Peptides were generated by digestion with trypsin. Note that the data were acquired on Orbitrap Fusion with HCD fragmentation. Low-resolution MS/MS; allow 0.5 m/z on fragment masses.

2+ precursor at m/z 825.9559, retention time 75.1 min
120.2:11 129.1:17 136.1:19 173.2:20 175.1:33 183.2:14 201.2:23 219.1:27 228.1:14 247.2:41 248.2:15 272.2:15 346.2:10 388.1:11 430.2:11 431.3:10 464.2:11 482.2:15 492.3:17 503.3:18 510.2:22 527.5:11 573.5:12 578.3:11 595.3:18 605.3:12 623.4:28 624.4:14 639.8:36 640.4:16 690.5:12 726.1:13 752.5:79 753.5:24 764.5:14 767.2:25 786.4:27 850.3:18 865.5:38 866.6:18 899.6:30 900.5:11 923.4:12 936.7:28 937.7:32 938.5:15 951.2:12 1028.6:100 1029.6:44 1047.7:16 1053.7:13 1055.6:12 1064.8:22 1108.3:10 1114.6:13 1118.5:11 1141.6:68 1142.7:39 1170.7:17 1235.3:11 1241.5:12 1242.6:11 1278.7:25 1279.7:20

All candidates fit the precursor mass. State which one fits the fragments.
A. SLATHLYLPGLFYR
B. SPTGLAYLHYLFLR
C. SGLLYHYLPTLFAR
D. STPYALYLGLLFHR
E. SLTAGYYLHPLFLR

SLATHLYLPGLFYR, candidate A. How many b and y ions match? 17 for A, 3 for B, 4 for C, 2 for D and 7 for E.

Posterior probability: 99%
Interpreted peaks: 175.1 y1, 752.5 y6, 865.5 y7, 1028.6 y8, 1141.6 y9, 1278.7 y10, 639.8 y10++, 690.5 y11++, 726.1 y12++, 201.2 b2, 272.2 b3, 510.2 b5, 623.4 b6, 786.4 b7, 899.6 b8, 1053.7 b10, 527.5 b10++, 183.2 b2-H2O, 492.3 b5-H2O, 605.3 b6-H2O, 173.2 a2, 482.2 a5, 595.3 a6, 120.2 imm(F), 136.1 imm(Y), 624.4 b6 M+1, 753.5 y6 M+1, 866.6 y7 M+1, 900.5 b8 M+1, 1029.6 y8 M+1, 1142.7 y9 M+1, 1279.7 y10 M+1